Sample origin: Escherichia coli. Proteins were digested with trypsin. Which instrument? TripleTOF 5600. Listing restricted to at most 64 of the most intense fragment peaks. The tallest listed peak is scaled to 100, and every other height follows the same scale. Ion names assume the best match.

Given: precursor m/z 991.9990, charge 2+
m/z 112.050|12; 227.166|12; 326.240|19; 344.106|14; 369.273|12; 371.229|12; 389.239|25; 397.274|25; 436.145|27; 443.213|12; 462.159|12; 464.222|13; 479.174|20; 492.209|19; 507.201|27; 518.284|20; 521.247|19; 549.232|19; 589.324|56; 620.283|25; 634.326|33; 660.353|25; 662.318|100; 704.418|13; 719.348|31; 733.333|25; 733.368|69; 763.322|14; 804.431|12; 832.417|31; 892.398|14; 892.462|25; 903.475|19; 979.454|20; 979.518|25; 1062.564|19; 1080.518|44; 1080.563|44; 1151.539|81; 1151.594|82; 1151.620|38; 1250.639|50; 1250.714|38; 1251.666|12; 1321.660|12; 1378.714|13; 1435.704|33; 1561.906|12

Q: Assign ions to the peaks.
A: b3 at 326.24; y3-H2O at 371.23; y3 at 389.24; b4 at 397.27; AEEI internal at 443.21; y4 at 518.28; y5 at 589.32; a7 at 634.33; y6 at 660.35; b7 at 662.32; b8 at 733.37; a9 at 804.43; b9 at 832.42; y8 at 892.46; b10 at 903.48; y10 at 1080.52; y11 at 1151.54; y12 at 1250.64; y13 at 1321.66; y14 at 1378.71; y15 at 1435.70

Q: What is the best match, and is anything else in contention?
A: IIVAC[Trioxidation]GGAVATSTMAAEEIK
Reliability: high

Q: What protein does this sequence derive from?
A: PTS system galactitol-specific EIIB component (gatB, P0A436), residues 5 to 24.

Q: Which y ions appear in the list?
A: y3, y4, y5, y6, y8, y10, y11, y12, y13, y14 and y15.

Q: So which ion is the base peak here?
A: The annotation at m/z 662.318 is b7, which stands for the first 7 residues (IIVACGG), charge 1+.

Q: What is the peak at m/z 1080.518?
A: The peak at m/z 1080.518 is the ion y10, which here means the last 10 residues (TSTMAAEEIK), charge 1+.